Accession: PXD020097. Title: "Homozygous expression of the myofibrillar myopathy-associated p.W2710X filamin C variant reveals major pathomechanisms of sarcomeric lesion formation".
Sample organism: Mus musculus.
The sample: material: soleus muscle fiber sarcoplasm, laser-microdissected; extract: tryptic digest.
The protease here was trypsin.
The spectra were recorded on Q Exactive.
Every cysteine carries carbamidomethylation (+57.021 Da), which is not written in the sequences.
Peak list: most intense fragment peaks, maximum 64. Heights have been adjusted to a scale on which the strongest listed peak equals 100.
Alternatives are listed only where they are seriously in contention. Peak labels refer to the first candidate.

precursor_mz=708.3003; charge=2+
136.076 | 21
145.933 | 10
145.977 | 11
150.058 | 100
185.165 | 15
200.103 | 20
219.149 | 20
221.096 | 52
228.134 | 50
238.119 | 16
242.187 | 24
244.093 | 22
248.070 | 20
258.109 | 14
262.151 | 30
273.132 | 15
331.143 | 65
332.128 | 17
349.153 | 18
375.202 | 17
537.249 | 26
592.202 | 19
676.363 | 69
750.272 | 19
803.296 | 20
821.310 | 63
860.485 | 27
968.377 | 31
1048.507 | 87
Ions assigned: 150.058 is y1, 221.096 is y2, 349.153 is y3, 248.070 is b2, 592.202 is b5, 750.272 is b7, 821.310 is b8, 968.377 is b9, 331.143 is y3-H2O, 332.128 is y3-NH3, 803.296 is b8-H2O, 375.202 is internal-FVQ
Best candidate: SCTNESAAFVQAM (99%)
Theoretical neutral mass: 1414.5857 Da | Error: +0.2 ppm | Bond coverage: 8 of 12 | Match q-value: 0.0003 | Termini: one end was not made by the enzyme | Order taken from the database: S1-C2, T3-E5, S6-A7